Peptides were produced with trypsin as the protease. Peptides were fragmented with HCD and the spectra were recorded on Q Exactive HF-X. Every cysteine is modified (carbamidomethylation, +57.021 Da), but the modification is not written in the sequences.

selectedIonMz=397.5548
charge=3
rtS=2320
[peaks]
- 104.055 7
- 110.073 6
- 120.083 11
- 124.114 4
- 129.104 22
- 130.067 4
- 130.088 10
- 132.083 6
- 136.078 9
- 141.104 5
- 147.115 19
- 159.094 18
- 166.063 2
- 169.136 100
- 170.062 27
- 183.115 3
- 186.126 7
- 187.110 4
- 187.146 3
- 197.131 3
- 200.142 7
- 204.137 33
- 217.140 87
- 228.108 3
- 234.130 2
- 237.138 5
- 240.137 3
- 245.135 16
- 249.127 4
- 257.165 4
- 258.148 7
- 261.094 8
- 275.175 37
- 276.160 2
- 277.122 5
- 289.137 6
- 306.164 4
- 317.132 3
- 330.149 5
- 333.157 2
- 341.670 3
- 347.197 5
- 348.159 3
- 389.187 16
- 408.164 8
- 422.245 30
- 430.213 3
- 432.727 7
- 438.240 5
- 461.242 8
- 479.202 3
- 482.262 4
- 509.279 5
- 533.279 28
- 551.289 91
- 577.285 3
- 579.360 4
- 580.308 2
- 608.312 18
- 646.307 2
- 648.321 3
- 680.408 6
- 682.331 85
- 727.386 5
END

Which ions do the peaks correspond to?
m/z 147.12: y1+ +K
m/z 275.18: y2+ +Q
m/z 438.24: y3+ +Y
m/z 509.28: y4+ +A
m/z 727.39: y6+ +FA
m/z 432.73: y7++ +H
m/z 482.26: y8++ +V
m/z 129.10: y1-H2O+
m/z 130.09: y1-NH3+
m/z 257.17: y2-H2O+
m/z 258.15: y2-NH3+
m/z 200.14: a2+
m/z 110.07: immonium H
m/z 120.08: immonium F
m/z 136.08: immonium Y

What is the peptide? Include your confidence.
NLVHFAAYQK [0.99]

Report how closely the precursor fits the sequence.
Theory gives m/z 397.5487; the error is then +15.2 ppm.

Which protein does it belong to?
YdhG-like domain-containing protein (CKN69_03200, A0A7Z8CZT5, Carnobacterium divergens), residues 53 to 62.

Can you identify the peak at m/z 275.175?
The m/z 275.175 peak is y2+, meaning the last 2 residues (QK), charge 1+.